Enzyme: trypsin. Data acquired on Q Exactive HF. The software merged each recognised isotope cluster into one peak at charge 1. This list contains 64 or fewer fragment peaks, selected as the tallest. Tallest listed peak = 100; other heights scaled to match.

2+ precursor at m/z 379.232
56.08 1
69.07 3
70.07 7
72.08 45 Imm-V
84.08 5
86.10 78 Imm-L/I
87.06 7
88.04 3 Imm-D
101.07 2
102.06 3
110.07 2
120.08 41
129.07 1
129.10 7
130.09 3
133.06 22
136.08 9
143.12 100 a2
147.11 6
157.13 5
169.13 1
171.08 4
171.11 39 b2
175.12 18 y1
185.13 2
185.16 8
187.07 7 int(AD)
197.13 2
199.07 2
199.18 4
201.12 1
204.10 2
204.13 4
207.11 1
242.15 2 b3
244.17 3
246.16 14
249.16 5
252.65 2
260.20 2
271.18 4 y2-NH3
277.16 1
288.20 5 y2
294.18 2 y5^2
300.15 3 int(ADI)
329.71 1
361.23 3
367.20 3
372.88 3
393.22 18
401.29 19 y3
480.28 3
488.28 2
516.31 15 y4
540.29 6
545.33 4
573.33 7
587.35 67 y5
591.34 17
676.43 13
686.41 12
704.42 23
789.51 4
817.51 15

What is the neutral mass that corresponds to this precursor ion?
756.449 Da [(m/z − 1.00728) × 2].

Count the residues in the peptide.
7 residues in total.

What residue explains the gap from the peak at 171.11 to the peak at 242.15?
The match is alanine (A): gap 71.04, residue mass 71.04.

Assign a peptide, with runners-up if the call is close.
AVADIIR, probability 99%